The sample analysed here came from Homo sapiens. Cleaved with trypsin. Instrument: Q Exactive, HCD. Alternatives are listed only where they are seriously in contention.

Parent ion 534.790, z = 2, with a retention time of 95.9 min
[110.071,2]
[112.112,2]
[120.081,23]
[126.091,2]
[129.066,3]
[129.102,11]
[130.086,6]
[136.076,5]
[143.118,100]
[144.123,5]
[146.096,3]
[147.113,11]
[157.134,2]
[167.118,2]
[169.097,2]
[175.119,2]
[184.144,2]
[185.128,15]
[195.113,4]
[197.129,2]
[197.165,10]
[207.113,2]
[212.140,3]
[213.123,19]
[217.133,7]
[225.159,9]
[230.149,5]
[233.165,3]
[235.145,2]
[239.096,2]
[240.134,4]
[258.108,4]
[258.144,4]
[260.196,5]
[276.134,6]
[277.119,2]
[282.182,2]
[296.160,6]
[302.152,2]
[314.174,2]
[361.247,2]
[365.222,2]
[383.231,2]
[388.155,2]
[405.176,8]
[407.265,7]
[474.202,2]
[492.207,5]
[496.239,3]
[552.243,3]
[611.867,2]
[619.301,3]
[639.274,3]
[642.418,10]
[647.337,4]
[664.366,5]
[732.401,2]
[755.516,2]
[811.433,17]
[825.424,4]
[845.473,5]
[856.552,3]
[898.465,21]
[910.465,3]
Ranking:
* [Carbamidomethyl]-LSFQEFLK, 85%
* something else, 15%
Mods: carbamidomethylation on the N-terminus | Formula: C51H77N11O14 | Matched intensity: 61% | Backbone bonds with an ion: 6 of 7 | From protein: Follistatin-related protein 1 (FSTL1, Q12841)
Annotation:
- imm(F), 120.081
- y1-H2O, 129.102
- y1-NH3, 130.086
- a1, 143.118
- a1 13C, 144.123
- y1, 147.113
- a2, 230.149
- b2-H2O, 240.134
- int(QE), 258.108
- b2, 258.144
- y2, 260.196
- int(FQ), 276.134
- int(EF), 277.119
- int(FQE), 405.176
- y3, 407.265
- int(SFQE), 492.207
- int(FQEF), 552.243
- y5-NH3, 647.337
- y5, 664.366
- y6, 811.433
- y7, 898.465